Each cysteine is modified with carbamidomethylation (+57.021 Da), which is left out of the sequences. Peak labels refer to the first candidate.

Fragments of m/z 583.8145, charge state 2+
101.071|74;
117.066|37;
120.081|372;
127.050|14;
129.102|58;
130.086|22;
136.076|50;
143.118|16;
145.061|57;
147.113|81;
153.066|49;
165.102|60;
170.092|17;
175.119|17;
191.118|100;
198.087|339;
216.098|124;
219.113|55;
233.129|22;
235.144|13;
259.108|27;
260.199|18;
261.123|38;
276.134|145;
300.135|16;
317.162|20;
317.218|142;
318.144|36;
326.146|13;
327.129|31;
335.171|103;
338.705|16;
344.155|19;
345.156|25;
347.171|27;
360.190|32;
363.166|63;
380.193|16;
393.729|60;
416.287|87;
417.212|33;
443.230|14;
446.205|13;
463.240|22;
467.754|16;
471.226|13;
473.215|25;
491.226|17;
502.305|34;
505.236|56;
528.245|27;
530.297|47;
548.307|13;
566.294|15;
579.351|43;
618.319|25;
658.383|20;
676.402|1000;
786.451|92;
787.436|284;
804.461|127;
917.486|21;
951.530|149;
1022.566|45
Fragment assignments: 147.113 y1 +K, 260.199 y2 +L, 317.218 y3 +G, 416.287 y4 +V, 579.351 y5 +Y, 676.402 y6 +P, 338.705 y6²⁺, 804.461 y7 +Q, 951.530 y8 +F, 1022.566 y9 +A, 145.061 b2 +GS, 216.098 b3 +A, 363.166 b4 +F, 491.226 b5 +Q, 129.102 y1-H2O, 130.086 y1-NH3, 787.436 y7-NH3, 467.754 y8-NH3²⁺, 127.050 b2-H2O, 198.087 b3-H2O, 345.156 b4-H2O, 473.215 b5-H2O, 117.066 a2, 335.171 a4, 191.118 int AF-CO, 219.113 int AF, 233.129 int PY-CO, 261.123 int PY, 276.134 int FQ, 347.171 int AFQ, 360.190 int PYV, 417.212 int PYVG, 530.297 int PYVGL, 101.071 imm. Q, 120.081 imm. F, 136.076 imm. Y
Candidate: GSAFQPYVGLK (very high)
PTMs: none; Precursor mass error: +1.1 ppm; Share of listed intensity explained: 83%; Measured neutral mass: 1165.614 Da; Order not shown by the fragments: G1-S2

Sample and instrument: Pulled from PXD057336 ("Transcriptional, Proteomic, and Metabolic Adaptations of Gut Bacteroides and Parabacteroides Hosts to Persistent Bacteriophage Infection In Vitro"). The protease here was trypsin. The measurements used Orbitrap Exploris 480 as the mass spectrometer and HCD for fragmentation.